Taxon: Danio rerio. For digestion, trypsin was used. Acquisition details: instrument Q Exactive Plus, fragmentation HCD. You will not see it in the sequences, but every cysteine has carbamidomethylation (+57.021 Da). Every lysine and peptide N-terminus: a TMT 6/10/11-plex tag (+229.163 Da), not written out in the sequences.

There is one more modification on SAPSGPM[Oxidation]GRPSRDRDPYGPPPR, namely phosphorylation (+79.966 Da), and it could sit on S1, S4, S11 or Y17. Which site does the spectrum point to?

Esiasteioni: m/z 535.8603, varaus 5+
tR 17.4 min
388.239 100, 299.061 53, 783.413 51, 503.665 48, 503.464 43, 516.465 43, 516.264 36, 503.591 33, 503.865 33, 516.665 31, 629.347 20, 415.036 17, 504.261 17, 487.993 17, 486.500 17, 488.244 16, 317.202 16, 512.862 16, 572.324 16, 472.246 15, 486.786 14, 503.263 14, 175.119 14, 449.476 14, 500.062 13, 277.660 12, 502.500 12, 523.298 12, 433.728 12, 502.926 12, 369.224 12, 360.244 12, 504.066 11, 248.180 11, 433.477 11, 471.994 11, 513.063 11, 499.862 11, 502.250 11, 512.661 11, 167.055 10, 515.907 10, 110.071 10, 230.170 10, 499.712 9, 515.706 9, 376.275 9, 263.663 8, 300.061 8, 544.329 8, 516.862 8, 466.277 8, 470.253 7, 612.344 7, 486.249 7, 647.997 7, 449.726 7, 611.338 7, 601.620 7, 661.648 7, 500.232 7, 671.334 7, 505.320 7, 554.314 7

The answer is S11, corresponding to SAPSGPM[Oxidation]GRPS[Phospho]RDRDPYGPPPR. Localization to S11 is in line with y8 2+ at 449.726 and y7 at 783.413; localization to Y17 is not. Modification at S11 explains b4 at 572.324, y15 3+ at 601.620 and b5 at 629.347; modification at S4 does not. The fragment evidence, b1 at 317.202, b2 at 388.239 and b5 at 629.347, agrees with S11 but not with S1.

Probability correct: 98%
Fragment assignments: 175.119 = y1 | 230.170 = intact tag | 317.202 = b1 | 360.244 = a2 | 369.224 = y3 | 388.239 = b2 | 449.726 = y8 2+ | 466.277 = y4 | 516.264 = p-H3PO4 5+ | 516.465 = p-H3PO4 5+ 13C | 516.665 = p-H3PO4 5+ 13C2 | 516.862 = p-H3PO4 5+ 13C3 | 523.298 = y5 | 544.329 = a4 | 554.314 = b4-H2O | 572.324 = b4 | 601.620 = y15 3+ | 611.338 = b5-H2O | 629.347 = b5 | 783.413 = y7